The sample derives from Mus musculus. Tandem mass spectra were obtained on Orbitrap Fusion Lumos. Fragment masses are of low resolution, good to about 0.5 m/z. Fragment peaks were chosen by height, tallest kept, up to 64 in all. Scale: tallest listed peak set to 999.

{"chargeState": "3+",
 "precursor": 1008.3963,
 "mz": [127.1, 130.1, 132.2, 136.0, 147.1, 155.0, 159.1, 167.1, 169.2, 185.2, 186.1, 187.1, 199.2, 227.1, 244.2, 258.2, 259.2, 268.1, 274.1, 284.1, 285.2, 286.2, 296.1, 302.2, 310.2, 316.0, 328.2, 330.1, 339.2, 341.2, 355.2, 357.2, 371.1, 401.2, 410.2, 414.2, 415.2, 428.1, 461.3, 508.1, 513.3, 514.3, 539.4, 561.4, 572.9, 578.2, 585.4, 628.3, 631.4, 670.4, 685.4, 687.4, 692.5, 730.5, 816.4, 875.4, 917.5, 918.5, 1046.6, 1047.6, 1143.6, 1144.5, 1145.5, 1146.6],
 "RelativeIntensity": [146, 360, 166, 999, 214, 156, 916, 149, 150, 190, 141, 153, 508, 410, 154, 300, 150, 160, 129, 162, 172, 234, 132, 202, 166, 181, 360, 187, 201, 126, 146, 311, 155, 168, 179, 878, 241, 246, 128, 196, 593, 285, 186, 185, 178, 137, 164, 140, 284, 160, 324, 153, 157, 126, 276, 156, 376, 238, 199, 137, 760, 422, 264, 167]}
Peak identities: none made
Plausible peptides: unassigned